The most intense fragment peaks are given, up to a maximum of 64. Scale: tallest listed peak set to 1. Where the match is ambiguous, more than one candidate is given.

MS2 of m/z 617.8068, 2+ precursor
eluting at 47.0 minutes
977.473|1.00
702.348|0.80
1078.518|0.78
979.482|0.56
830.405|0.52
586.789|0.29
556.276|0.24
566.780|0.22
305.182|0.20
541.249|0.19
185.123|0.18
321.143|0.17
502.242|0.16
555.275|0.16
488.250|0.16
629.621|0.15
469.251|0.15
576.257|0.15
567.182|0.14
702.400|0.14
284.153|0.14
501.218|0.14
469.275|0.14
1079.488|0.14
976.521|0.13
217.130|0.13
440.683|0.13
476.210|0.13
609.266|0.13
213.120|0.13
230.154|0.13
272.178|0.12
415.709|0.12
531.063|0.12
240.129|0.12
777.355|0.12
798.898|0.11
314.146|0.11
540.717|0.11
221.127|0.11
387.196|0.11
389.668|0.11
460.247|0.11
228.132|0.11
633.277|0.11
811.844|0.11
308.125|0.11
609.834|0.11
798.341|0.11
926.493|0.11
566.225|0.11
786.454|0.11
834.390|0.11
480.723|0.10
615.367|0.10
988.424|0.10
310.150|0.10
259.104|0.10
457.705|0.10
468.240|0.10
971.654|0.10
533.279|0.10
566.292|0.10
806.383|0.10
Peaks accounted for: y8 (977.473); y6 (702.348); y9 (1078.518); y7 (830.405); y3 (305.182); y5 (555.275); a2 (230.154); y7^2 (415.709); b3-H2O (387.196); int. SYG (308.125); y8-NH3^2 (480.723); y4 (468.240); b4 (533.279)
ID: [+57.0215]-VTFQFSYGTK
Confidence in the match: good
Other candidates: none in contention
PTMs: carbamidomethylation on the N-terminus | Molecular formula: C58H83N13O17 | Theoretical neutral mass: 1233.6030 Da | Precursor mass error: -3.2 ppm | Intensity explained: 37% | Bonds covered: 7 of 9 | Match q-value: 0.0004 | Protein match: Sorting and assembly machinery component 50 homolog (SAMM50, Q9Y512) | Organism: Homo sapiens | Measured neutral mass: 1233.599 Da | Residues the ladder does not order: G8-K10

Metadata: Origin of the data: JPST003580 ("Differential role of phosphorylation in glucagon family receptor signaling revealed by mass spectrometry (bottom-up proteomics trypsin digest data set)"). Species of origin: Homo sapiens. Protease used: trypsin.